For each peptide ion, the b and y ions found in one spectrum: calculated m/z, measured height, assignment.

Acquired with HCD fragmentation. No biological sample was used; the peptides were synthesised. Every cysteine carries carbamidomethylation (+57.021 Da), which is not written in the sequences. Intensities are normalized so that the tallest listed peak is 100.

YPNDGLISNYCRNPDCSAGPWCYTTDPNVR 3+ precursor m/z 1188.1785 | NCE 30
175.119 7 y1
261.123 5 b2
485.283 100 y4
490.193 13 b4
600.310 6 y5
660.299 8 b6
701.358 7 y6
704.819 7 y11^2+
733.330 9 y12^2+
773.383 10 b7
802.405 13 y7
890.391 6 b15^2+
965.469 9 y8
998.420 8 y17^2+
1077.952 5 b19^2+
1125.499 13 y9
1133.492 6 y19^2+
1213.507 5 y20^2+
1352.060 8 y22^2+
1395.576 28 y23^2+
1408.631 10 y11
1452.118 19 y24^2+
1465.653 12 y12
1537.171 13 y26^2+
1651.706 5 y28^2+

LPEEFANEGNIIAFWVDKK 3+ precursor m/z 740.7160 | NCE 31
147.113 18 y1
211.144 25 b2
275.208 41 y2
340.187 11 b3
390.235 20 y3
411.729 10 y6^2+
447.248 14 y7^2+
469.229 10 b4
489.303 19 y4
503.790 21 y8^2+
560.332 6 y9^2+
616.298 12 b5
645.864 4 y11^2+
675.382 36 y5
687.335 12 b6
767.407 10 y13^2+
801.378 16 b7
802.925 13 y14^2+
822.451 42 y6
876.459 29 y15^2+
893.488 100 y7
930.420 13 b8
940.981 15 y16^2+
987.442 12 b9
1005.502 17 y17^2+
1006.572 61 y8
1054.028 9 y18^2+
1101.485 49 b10
1119.656 9 y9
1214.569 18 b11

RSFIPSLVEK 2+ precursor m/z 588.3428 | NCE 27
276.155 64 y2
301.176 3 b5^2+
344.692 4 b6^2+
375.224 24 y3
391.209 1 b3
401.235 9 b7^2+
450.769 10 b8^2+
488.308 4 y4
504.293 41 b4
515.290 2 b9^2+
575.340 4 y5
601.346 1 b5
672.393 31 y6
688.378 28 b6
801.462 96 b7
900.530 100 b8
932.545 2 y8
1019.577 8 y9
1029.573 76 b9

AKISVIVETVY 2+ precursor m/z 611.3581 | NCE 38
182.081 100 y1
281.150 42 y2
420.763 3 b8^2+
471.287 8 b9^2+
499.324 17 b5
520.821 6 b10^2+
612.408 53 b6
711.476 61 b7
840.519 12 b8
941.567 32 b9
1040.635 4 b10

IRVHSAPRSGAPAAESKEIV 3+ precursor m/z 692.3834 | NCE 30
231.170 13 y2
459.275 5 b8^2+
488.308 3 y4
566.820 12 b11^2+
575.340 4 y5
615.347 4 b12^2+
650.865 15 b13^2+
686.384 49 b14^2+
750.905 100 b15^2+
785.415 34 y16^2+
794.421 59 b16^2+
858.469 56 b17^2+
922.990 31 b18^2+

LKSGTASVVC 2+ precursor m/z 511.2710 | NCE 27
179.048 100 y1
242.186 5 b2
278.117 38 y2
323.182 1 b7^2+
329.218 1 b3
372.716 2 b8^2+
377.185 2 y3
386.240 1 b4
422.250 1 b9^2+
464.217 2 y4
487.287 1 b5
535.254 1 y5
558.325 4 b6
636.302 1 y6
645.357 5 b7
693.324 1 y7
744.425 29 b8
780.356 2 y8
843.493 37 b9
908.451 2 y9